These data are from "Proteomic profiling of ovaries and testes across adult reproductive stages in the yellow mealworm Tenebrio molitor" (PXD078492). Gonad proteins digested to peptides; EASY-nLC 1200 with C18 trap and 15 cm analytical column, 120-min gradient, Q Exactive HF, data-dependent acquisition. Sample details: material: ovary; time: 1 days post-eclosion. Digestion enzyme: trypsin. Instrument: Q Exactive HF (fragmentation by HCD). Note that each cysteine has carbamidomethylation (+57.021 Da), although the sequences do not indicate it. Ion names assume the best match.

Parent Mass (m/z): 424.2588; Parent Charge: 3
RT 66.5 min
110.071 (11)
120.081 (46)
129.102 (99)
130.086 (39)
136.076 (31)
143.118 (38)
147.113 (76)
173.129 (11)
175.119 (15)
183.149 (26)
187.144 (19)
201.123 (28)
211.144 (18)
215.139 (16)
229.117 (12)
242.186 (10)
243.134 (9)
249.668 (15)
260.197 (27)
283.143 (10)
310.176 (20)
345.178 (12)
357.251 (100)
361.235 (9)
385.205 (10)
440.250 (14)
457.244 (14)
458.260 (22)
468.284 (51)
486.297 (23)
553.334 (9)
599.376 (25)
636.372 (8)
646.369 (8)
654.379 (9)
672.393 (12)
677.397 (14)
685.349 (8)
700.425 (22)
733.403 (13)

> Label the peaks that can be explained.
357.251 (y3); 129.102 (y1-H2O); 147.113 (y1); 468.284 (y4-H2O); 130.086 (y1-NH3); 201.123 (internal DL-CO); 260.197 (y2); 183.149 (internal PL-CO); 599.376 (y5); 486.297 (y4); 700.425 (y6); 458.260 (internal KDLT); 187.144 (internal LT-CO); 211.144 (internal PL); 215.139 (internal LT); 672.393 (b6); 229.117 (internal DL); 242.186 (b2); 654.379 (b6-H2O); 243.134 (internal LE); 553.334 (b5-H2O)

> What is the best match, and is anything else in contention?
IKDLTTLEPLK (prob. 0.95); IKDTLTLEPLK (prob. 0.05)
Two adjacent residues could be the other way round.

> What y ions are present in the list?
y1, y2, y3, y4, y5 and y6.

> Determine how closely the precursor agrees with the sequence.
+0.1 ppm, based on a calculated m/z of 424.2587.

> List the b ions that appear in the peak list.
b2 and b6.